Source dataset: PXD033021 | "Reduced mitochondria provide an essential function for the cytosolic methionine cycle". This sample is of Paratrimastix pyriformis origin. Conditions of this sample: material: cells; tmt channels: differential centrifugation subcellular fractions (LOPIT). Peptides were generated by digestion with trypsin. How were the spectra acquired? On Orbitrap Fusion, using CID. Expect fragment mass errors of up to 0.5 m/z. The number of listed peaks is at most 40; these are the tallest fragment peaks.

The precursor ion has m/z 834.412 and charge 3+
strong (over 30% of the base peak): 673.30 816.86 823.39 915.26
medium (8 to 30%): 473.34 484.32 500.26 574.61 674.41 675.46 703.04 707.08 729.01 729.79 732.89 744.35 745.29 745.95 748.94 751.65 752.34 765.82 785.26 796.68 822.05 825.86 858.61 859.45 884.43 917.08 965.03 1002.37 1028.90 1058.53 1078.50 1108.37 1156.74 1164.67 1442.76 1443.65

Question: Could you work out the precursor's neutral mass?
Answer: 2500.214 Da, from (m/z − 1.00728) × 3.

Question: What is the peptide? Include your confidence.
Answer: [Acetyl]-M[Oxidation]QQQVPVFYDEYGNPFIVLR
Probability correct: 99%
Alternatives: none found

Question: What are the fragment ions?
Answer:
500.26 y4
744.35 y6
858.61 y7
1078.50 y9
816.86 y13++
1028.90 y17++
1156.74 y19++
673.30 b5
752.34 b6-H2O
915.26 y8 or y15++
674.41 b5 M+1
745.29 y6 M+1

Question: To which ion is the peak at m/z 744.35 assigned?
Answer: The ion observed at m/z 744.35 is y6. It represents the last 6 residues (PFIVLR), charge 1+.

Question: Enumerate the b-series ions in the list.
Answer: b5.

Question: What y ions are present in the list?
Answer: y4, y6, y7, y9, y13, y17 and y19.